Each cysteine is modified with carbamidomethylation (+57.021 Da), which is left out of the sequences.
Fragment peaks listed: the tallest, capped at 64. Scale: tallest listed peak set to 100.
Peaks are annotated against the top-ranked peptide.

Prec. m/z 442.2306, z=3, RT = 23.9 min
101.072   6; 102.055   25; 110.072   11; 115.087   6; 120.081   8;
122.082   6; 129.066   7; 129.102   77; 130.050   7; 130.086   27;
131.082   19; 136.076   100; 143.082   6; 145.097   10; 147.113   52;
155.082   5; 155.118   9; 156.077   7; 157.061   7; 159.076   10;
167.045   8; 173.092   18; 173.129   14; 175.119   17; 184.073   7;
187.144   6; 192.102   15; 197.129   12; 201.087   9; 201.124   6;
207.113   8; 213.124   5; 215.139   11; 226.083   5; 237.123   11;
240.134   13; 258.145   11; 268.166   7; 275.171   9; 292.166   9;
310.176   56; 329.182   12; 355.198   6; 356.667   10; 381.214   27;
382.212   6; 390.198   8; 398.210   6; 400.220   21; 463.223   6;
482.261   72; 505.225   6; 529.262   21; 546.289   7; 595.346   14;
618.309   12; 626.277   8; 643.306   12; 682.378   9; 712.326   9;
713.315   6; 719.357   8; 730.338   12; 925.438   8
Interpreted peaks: y1 = 147.113 | y2 = 310.176 | y3 = 381.214 | y4 = 482.261 | y5 = 595.346 | y6 = 682.378 | b2 = 258.145 | b3 = 329.182 | b4 = 400.220 | b5 = 529.262 | b6 = 643.306 | b7 = 730.338 | y1-H2O = 129.102 | y1-NH3 = 130.086 | y2-H2O = 292.166 | y7-NH3++ = 390.198 | b2-H2O = 240.134 | b4-H2O = 382.212 | b4-NH3++ = 192.102 | b6-NH3 = 626.277 | b7-H2O = 712.326 | b7-NH3 = 713.315 | b7-H2O++ = 356.667 | internal-AA-CO = 115.087 | internal-AA = 143.082 | internal-TA-CO = 145.097 | internal-TA-H2O = 155.082 | internal-TA = 173.092 | internal-SL-CO = 173.129 | internal-LT-CO = 187.144 | internal-LT-H2O = 197.129 | internal-EA = 201.087 | internal-SL = 201.124 | internal-LT = 215.139 | imm. E = 102.055 | imm. Y = 136.076
Proposed peptide: KEAAENSLTAYK
Probability: 99%
Chemical formula: C57H93N15O21
Calculated monoisotopic mass: 1323.6670 Da
Bond coverage: 10 of 11
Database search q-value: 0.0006
Stretches of unproven order: K1-E2

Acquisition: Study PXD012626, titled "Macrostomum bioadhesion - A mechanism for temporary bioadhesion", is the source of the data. Species of origin: Macrostomum lignano. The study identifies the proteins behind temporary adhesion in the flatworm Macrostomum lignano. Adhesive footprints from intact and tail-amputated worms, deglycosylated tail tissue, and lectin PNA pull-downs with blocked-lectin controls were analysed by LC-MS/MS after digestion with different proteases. Recorded for this sample: strain: DV1. Proteolysis: trypsin. How were the spectra acquired? On Q Exactive, using HCD.